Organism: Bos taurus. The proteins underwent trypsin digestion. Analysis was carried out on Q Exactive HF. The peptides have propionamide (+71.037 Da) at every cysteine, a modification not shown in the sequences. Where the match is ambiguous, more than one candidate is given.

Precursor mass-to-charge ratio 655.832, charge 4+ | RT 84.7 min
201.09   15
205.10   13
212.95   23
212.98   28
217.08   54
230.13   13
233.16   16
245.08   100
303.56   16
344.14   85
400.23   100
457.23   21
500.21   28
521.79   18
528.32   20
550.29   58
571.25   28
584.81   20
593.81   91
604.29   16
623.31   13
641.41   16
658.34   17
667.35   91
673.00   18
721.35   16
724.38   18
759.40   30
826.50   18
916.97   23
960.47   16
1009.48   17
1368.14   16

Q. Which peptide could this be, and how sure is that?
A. DEVLFPSWEALFSGSEGQLKPGAR - 99%

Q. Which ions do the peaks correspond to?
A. 400.23 -> y4, 245.08 -> b2, 593.81 -> y12 2+, 667.35 -> y13 2+, 344.14 -> b3, 550.29 -> y11 2+, 217.08 -> a2, 759.40 -> y15 2+, 571.25 -> PSWEA internal, 500.21 -> PSWE internal, 916.97 -> y17 2+, 457.23 -> b4, 528.32 -> y5, 584.81 -> y12-H2O 2+, 826.50 -> y8, 521.79 -> y10 2+, 673.00 -> y19 3+, 658.34 -> y13-H2O 2+, 604.29 -> b5, 641.41 -> y6, 960.47 -> y18 2+, 201.09 -> EA internal

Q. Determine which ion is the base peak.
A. m/z 400.23 is due to y4, that is, the last 4 residues (PGAR), charge 1+.

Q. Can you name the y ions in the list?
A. y4, y5, y6, y8, y10, y11, y12, y13, y15, y17, y18 and y19.